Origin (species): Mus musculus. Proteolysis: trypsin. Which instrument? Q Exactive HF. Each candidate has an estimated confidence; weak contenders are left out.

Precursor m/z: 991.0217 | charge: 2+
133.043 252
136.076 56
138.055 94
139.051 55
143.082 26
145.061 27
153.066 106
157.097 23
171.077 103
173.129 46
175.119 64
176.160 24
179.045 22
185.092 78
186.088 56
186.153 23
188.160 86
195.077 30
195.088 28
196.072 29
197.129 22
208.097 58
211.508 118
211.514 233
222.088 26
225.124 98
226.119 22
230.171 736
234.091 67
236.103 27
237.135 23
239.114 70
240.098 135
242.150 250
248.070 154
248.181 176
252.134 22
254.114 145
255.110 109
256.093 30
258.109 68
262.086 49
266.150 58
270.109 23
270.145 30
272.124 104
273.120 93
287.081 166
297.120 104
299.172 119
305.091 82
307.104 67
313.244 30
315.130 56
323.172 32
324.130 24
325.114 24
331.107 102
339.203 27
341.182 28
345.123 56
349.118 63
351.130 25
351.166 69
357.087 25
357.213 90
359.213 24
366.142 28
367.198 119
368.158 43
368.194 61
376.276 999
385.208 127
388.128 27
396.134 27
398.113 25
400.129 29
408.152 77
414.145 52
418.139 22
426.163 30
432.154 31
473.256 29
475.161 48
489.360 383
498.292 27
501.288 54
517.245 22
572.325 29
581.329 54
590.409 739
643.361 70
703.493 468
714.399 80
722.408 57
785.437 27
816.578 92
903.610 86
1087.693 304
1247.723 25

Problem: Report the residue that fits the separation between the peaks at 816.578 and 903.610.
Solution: The step is 87.032; serine (S) has residue mass 87.032 and matches it.

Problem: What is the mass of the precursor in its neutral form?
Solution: 1980.029 Da, obtained as 2 × (m/z − 1.00728).

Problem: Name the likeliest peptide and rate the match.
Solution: LQGSC(+57.02)TSC(+57.02)PSSIITLK(+229.16) (prob. 0.99)

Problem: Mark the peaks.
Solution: 133.04 is imm C(cam), 225.12 is b2-NH3, 230.17 is whole tag, 242.15 is b2, 254.11 is int. PSS-H2O, 255.11 is int. QGS-H2O, 272.12 is int. PSS, 273.12 is int. QGS, 287.08 is int. GSC(+57.02)-H2O, 299.17 is b3, 305.09 is int. GSC(+57.02), 331.11 is int. SC(+57.02)T-H2O, 345.12 is int. SC(+57.02)P, 349.12 is int. SC(+57.02)T, 368.19 is b4-H2O, 376.28 is y1, 385.21 is int. PSSI, 432.15 is int. SC(+57.02)PS, 489.36 is y2, 498.29 is int. PSSII, 590.41 is y3, 703.49 is y4, 816.58 is y5, 903.61 is y6, 1087.69 is y8, 1247.72 is y9

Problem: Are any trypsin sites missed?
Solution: None present.

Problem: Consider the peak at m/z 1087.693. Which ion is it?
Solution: The signal at m/z 1087.693 is annotated y8: the last 8 residues (PSSIITLK), charge 1+.

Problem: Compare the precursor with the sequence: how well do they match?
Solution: Calculated m/z 991.0184 implies an error of +3.3 ppm.

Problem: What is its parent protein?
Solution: NFU1 iron-sulfur cluster scaffold homolog, mitochondrial (Nfu1, Q9QZ23), residues 206 to 221.